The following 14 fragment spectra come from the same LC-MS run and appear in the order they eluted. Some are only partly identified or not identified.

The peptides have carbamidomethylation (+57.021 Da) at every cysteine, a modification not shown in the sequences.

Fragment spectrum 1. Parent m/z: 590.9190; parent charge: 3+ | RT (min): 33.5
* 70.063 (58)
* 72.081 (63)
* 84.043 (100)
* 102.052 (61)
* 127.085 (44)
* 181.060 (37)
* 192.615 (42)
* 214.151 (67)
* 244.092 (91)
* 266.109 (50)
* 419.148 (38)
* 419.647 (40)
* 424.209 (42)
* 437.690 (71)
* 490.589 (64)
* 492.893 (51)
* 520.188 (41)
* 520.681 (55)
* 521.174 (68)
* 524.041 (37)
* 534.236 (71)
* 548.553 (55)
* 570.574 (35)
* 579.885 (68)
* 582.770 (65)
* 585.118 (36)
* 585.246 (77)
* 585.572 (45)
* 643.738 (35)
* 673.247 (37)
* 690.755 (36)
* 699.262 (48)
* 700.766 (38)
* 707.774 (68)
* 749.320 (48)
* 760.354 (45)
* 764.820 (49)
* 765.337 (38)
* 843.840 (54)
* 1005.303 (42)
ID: not identified
Measured neutral mass: 1769.735 Da

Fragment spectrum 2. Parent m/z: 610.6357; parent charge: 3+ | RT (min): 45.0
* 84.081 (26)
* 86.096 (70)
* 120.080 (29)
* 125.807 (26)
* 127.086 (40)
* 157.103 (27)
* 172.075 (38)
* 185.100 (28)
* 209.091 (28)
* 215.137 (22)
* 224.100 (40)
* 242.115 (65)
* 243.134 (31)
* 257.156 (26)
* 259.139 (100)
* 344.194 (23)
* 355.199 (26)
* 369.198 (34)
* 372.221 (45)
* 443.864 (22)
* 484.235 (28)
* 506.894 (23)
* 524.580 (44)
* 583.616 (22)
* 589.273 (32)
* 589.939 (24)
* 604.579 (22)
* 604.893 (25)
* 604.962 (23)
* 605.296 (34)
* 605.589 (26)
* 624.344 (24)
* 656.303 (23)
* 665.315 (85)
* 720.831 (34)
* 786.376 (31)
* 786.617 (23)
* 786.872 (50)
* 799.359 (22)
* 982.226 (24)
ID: none found
Measured neutral mass: 1828.885 Da

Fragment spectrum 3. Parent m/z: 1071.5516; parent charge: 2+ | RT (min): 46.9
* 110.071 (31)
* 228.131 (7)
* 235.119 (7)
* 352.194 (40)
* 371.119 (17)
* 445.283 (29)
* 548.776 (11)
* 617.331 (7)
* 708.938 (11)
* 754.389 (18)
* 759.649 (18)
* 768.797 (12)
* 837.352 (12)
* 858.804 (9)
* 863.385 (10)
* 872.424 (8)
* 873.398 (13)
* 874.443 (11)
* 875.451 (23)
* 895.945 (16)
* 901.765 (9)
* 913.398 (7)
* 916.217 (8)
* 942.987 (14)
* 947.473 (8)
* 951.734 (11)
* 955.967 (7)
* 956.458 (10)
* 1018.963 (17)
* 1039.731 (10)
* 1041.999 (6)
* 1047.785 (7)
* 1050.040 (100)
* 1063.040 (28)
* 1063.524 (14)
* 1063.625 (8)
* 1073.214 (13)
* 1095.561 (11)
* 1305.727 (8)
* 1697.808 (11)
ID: TLHPEDGSPIIVEHGDK[+43.0058]VR
ID confidence: 35%
Close rivals: none found
Measured neutral mass: 2141.089 Da
Fragment ions:
445.283  y3
617.331  y5
754.389  y6
1095.561  y9
1305.727  y11
895.945  y16++
352.194  b3
837.352  b8
1697.808  b16
955.967  y17-NH3++
1063.040  p-NH3++
110.071  imm H

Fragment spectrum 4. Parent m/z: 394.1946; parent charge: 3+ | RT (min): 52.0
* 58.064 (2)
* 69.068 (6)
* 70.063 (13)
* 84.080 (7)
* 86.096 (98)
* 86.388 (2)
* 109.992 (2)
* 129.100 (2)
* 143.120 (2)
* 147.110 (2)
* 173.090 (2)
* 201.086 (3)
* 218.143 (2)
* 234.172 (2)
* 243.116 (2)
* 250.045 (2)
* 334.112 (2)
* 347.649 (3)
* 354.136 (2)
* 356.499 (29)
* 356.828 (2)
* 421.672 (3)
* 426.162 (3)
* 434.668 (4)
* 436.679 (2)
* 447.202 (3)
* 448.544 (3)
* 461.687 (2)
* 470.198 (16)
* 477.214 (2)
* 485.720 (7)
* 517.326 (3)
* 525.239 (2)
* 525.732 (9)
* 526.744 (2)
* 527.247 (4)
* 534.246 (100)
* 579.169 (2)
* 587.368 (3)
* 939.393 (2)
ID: no peptide assigned
Measured neutral mass: 1179.562 Da

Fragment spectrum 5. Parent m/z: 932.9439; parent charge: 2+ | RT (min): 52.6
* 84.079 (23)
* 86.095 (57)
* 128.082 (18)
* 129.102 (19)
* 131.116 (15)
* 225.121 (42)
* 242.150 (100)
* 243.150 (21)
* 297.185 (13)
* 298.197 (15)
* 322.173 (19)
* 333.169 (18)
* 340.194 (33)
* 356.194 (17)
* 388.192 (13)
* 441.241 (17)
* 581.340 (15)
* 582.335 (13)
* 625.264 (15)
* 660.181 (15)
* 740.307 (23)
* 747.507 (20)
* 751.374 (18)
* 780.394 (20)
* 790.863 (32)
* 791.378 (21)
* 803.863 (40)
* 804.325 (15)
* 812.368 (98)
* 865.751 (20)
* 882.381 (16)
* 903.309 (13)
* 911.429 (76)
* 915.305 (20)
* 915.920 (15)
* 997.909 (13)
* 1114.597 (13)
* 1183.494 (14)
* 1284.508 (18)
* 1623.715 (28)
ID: IQPAK[+43.0058]TWDAADYEGEK
ID confidence: 40%
Close rivals: none found
Measured neutral mass: 1863.873 Da
Fragment ions:
740.307  y6
882.381  y8
1183.494  y10
1623.715  y14
812.368  y14++
242.150  b2
581.340  b5
129.102  y1-H2O
803.863  y14-NH3++
225.121  b2-NH3
322.173  b3-NH3
86.095  imm L/I

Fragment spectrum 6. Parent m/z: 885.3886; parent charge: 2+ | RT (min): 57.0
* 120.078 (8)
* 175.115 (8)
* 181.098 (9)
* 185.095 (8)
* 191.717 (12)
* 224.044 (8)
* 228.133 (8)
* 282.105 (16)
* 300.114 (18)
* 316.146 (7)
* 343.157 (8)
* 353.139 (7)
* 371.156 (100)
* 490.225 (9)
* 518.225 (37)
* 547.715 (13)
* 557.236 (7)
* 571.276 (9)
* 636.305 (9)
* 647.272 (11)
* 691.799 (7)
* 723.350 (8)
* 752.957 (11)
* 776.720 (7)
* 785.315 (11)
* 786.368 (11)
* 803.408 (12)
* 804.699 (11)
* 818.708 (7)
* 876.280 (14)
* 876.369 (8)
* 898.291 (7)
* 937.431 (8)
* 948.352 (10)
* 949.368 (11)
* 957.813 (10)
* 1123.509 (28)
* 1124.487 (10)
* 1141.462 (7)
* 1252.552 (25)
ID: [+26.0157]-ASDAFEGEDVSANEFR
ID confidence: 90%
Close rivals: none found
Measured neutral mass: 1768.763 Da
Fragment ions:
636.305  y5
723.350  y6
937.431  y8
1123.509  y10
1252.552  y11
185.095  b2
300.114  b3
371.156  b4
518.225  b5
647.272  b6
948.352  b9
691.799  y12-NH3++
282.105  b3-H2O
353.139  b4-H2O
876.369  p-H2O++

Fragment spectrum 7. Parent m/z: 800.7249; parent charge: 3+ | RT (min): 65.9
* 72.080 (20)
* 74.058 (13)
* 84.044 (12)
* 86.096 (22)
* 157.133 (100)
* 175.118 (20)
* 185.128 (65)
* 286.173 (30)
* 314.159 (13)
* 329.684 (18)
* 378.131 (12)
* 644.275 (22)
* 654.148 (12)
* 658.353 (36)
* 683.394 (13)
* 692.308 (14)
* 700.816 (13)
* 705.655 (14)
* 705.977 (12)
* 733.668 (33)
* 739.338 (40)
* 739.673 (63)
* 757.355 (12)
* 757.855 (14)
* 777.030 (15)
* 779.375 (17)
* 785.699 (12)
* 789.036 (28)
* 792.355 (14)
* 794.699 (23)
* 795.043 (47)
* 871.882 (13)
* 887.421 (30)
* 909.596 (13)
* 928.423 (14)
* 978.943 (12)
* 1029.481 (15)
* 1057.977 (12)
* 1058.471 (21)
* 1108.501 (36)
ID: ALTGTTTVDSGSASILGGDPTAVDR + a potassium ion in place of a proton (+37.956 Da) (site open)
ID confidence: 40%
Close rivals: none found
Measured neutral mass: 2399.153 Da
Fragment ions:
175.118  y1
658.353  y6
329.684  y6++
887.421  y9
928.423  y19++
978.943  y20++
1029.481  y21++
1057.977  y22++
705.655  y22+++
1108.501  y23++
739.338  y23+++
777.030  y24+++
185.128  b2
286.173  b3
157.133  a2
794.699  p-H2O+++
795.043  p-NH3+++
72.080  imm V
86.096  imm L/I
739.673  y23+++ M+1
1058.471  y22++ M+1

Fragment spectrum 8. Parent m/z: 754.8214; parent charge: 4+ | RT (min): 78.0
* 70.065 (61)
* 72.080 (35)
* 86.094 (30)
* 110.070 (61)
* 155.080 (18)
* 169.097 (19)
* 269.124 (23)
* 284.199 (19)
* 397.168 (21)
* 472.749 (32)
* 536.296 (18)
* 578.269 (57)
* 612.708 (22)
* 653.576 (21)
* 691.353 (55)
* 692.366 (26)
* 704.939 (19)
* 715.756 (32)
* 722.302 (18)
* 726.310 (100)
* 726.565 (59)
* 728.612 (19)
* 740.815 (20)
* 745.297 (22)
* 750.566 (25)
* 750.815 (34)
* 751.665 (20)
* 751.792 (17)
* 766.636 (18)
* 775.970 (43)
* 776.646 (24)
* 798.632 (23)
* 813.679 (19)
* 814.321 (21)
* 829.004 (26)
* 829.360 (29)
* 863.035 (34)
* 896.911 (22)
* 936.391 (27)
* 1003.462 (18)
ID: GGPGYTFDDEFHSDLSHDGPGVLSMANR with a calcium ion in place of two protons (+37.947 Da); the site is not settled
ID confidence: 40%
Close rivals: none found
Measured neutral mass: 3015.256 Da
Fragment ions:
578.269  y5
691.353  y6
472.749  y9++
896.911  y17++
269.124  b4
775.970  b22+++
813.679  b23+++
715.756  b13-H2O++
750.566  p-NH3++++
155.080  int. GP
70.065  imm P
72.080  imm V
86.094  imm L/I
110.070  imm H
750.815  p-NH3++++ M+1

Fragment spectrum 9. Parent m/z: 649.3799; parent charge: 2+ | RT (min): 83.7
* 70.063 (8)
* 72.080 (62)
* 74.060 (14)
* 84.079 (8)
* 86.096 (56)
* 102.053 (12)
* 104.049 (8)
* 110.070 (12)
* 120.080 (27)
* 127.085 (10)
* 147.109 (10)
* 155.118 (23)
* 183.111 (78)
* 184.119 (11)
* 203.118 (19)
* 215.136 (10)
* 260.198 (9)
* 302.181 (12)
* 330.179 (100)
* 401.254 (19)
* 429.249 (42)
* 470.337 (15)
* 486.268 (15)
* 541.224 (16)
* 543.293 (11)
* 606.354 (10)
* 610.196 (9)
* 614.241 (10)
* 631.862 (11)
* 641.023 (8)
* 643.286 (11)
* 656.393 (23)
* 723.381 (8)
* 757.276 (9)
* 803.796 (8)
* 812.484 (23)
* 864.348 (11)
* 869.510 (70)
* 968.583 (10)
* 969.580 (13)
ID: [+26.0157]-VGFVGGVDAPLIK
ID confidence: 90%
Close rivals: none found
Measured neutral mass: 1296.745 Da
Fragment ions:
260.198  y2
470.337  y4
656.393  y6
812.484  y8
869.510  y9
968.583  y10
183.111  b2
330.179  b3
429.249  b4
486.268  b5
543.293  b6
155.118  a2
302.181  a3
401.254  a4
70.063  imm P
72.080  imm V
84.079  imm K-NH3
86.096  imm L/I
120.080  imm F

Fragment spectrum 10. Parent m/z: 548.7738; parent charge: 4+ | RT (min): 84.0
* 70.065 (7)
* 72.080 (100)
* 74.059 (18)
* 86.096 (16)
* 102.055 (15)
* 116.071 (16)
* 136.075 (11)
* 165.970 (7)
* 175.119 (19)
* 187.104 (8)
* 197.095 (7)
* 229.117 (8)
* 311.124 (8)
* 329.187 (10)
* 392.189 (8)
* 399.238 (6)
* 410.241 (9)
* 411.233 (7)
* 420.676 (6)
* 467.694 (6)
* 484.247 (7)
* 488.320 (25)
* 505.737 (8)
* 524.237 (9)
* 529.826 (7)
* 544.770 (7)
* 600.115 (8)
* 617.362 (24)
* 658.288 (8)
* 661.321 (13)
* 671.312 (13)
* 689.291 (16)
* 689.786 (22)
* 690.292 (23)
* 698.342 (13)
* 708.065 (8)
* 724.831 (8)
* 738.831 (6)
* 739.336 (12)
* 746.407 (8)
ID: VNDFVAHGTPSVDVVETLVR, carrying a calcium ion in place of two protons (+37.947 Da) at an undetermined site
ID confidence: 40%
Close rivals: none found
Measured neutral mass: 2191.066 Da
Fragment ions:
175.119  y1
488.320  y4
617.362  y5
698.342  y19+++
392.189  b7++
689.291  b13++
738.831  b14++
197.095  b2-NH3
229.117  int. VE
70.065  imm P
72.080  imm V
74.059  imm T
86.096  imm L/I
102.055  imm E

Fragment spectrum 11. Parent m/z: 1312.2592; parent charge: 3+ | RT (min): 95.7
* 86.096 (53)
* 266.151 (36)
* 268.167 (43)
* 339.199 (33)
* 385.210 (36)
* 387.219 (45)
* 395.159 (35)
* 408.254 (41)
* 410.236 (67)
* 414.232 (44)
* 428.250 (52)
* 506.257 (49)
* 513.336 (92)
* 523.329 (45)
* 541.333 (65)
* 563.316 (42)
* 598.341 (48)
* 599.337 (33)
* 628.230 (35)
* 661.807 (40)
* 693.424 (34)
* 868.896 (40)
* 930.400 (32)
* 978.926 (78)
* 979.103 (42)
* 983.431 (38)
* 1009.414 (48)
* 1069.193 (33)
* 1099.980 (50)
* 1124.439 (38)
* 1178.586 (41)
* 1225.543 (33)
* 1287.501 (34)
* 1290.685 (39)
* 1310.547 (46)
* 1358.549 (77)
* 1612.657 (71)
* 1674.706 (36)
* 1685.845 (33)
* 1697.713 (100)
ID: ATLAALGLSDGDQSGEVELEPSVESVAYDDSDWTETR with a sodium ion in place of a proton (+21.982 Da); the site is not settled
ID confidence: 40%
Close rivals: none found
Measured neutral mass: 3933.756 Da
Fragment ions:
506.257  y4
1009.414  y8
1124.439  y9
1287.501  y10
1358.549  y11
930.400  y16++
978.926  y17++
1099.980  y19++
1612.657  y29++
1697.713  y31++
428.250  b5
541.333  b6
268.167  b3-H2O
339.199  b4-H2O
410.236  b5-H2O
523.329  b6-H2O
693.424  b8-H2O
513.336  a6
86.096  imm L/I

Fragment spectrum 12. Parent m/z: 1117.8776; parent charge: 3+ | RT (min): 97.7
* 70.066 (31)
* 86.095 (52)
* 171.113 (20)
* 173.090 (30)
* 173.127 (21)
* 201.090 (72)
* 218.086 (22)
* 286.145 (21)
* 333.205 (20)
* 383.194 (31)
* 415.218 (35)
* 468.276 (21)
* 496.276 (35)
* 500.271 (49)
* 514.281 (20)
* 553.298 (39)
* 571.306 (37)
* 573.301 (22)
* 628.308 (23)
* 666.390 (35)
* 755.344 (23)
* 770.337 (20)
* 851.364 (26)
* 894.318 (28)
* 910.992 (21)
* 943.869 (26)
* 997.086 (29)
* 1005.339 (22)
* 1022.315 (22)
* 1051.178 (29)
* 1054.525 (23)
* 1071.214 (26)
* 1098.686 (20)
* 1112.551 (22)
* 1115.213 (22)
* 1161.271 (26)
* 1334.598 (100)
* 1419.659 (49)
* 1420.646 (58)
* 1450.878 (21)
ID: EAITVGIPVIAMCDSNNQTSNVDLVVPTNNK plus a calcium ion in place of two protons (+37.947 Da), site not determined
ID confidence: 40%
Close rivals: none found
Measured neutral mass: 3350.611 Da
Fragment ions:
573.301  y5
500.271  y9++
1334.598  y24++
1419.659  y26++
201.090  b2
415.218  b4
514.281  b5
571.306  b6
496.276  b5-H2O
553.298  b6-H2O
666.390  b7-H2O
173.090  a2
171.113  int. GI
70.066  imm P
86.095  imm L/I

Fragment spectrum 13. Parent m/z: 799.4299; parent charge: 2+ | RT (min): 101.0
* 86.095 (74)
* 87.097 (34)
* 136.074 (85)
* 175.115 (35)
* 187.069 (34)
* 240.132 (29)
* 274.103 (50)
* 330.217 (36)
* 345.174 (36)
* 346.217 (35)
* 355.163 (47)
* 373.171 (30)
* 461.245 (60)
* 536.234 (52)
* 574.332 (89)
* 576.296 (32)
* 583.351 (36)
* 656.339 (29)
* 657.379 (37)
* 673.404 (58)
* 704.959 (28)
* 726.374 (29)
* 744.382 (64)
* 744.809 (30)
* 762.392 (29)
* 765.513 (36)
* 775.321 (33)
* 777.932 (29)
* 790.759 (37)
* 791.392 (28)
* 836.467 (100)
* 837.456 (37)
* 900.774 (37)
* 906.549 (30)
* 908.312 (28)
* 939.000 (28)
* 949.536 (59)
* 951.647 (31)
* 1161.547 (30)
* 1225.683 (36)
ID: DASVYLLYVLDK[+43.0058]R
ID confidence: 90%
Close rivals: none found
Formula: C73H116N18O22; Measured neutral mass: 1596.845 Da
Fragment ions:
346.217  y2
461.245  y3
574.332  y4
673.404  y5
836.467  y6
949.536  y7
1225.683  y9
187.069  b2
274.103  b3
373.171  b4
536.234  b5
762.392  b7
355.163  b4-H2O
744.382  b7-H2O
345.174  a4
86.095  imm L/I
136.074  imm Y

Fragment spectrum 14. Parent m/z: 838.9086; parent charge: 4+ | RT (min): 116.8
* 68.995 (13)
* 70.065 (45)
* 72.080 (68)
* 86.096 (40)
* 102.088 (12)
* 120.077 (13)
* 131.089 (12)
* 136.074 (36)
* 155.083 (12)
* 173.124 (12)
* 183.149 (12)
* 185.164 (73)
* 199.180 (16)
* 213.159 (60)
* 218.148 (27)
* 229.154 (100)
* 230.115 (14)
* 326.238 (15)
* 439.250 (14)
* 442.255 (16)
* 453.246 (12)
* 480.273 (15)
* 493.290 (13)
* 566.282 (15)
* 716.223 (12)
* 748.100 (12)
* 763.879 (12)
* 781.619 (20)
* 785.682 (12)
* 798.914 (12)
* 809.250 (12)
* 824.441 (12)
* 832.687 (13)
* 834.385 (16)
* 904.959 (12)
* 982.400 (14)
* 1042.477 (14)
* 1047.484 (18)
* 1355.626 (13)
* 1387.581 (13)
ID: none found
Measured neutral mass: 3351.605 Da

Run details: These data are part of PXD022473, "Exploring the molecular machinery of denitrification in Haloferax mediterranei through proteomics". The biological material was derived from Haloferax mediterranei ATCC 33500. Experimental condition: strain: R-4 (ATCC 33500); material: membrane fraction (detergent micelles); genotype: wild type; treatment: anaerobic with 50 mM nitrate (denitrifying); time: 6 days anaerobic incubation; medium: 20% salt water with 0.5% yeast extract; extract: Triton X-100 solubilised membrane proteins; method: reversed-phase peptide LC, positive ESI QTOF, Auto MS/MS. The enzyme used for digestion was trypsin. Ion dissociation was performed by CID.